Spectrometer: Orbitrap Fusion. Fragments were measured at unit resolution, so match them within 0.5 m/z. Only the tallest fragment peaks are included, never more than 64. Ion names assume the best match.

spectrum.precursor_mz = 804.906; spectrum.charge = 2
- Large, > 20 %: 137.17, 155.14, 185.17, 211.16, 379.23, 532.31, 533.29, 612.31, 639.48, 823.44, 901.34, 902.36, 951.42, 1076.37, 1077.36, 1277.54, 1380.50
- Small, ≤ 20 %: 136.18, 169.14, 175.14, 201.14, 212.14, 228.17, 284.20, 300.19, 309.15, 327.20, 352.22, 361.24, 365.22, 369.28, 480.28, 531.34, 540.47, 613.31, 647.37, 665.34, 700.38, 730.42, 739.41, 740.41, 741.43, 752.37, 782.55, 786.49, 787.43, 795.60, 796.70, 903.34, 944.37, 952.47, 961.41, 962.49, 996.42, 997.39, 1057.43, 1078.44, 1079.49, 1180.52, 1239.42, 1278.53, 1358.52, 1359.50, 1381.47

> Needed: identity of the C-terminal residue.
The residue is arginine (R).

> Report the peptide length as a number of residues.
15 residues in total.

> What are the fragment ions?
y1 at 185.17 | b2 at 201.14 | y3-H2O at 361.24 | y3 at 379.23 | y4 at 480.28 | y10(2+) at 540.47 | y12(2+) at 639.48 | y6-H2O at 647.37 | y6 at 665.34 | y7 at 752.37 | b7 at 786.49 | y8 at 823.44 | b9 at 944.37 | y9 at 951.42 | y9 13C at 952.47 | y10 at 1079.49 | y11 at 1180.52 | y12 at 1277.54 | y12 13C at 1278.53

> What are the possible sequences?
LSMPTQQASGQTPPR[Label:13C(6)15N(4)]
Assignment confidence: 0.99